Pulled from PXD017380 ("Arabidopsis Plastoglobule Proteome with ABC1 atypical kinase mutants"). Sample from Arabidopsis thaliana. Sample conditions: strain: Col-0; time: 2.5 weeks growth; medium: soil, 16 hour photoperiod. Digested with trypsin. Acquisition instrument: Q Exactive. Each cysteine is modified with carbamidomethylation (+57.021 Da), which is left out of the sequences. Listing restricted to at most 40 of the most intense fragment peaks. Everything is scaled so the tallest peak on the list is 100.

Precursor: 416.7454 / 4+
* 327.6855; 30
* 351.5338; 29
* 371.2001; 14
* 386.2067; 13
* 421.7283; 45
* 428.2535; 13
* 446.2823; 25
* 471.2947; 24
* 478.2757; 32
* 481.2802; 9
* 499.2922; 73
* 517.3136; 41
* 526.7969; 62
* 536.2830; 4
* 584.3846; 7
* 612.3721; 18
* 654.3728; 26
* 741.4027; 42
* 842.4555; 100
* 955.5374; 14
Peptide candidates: {"KADLAIPITSHASLAR": "99%"}
Elemental formula: C73H126N22O22
Precursor mass error: +6.5 ppm
Explained intensity: 93%
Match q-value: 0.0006
Residues whose order the peaks leave open: K1-L4, A12-R16
Fragment matches:
- 327.6855: y6(2+)
- 351.5338: y10(3+)
- 371.2001: y7(2+)
- 421.7283: y8(2+)
- 428.2535: b4
- 471.2947: a5
- 478.2757: y9(2+)
- 481.2802: b5-H2O
- 499.2922: b5
- 517.3136: y5
- 526.7969: y10(2+)
- 536.2830: int PITSH
- 612.3721: b6
- 654.3728: y6
- 741.4027: y7
- 842.4555: y8
- 955.5374: y9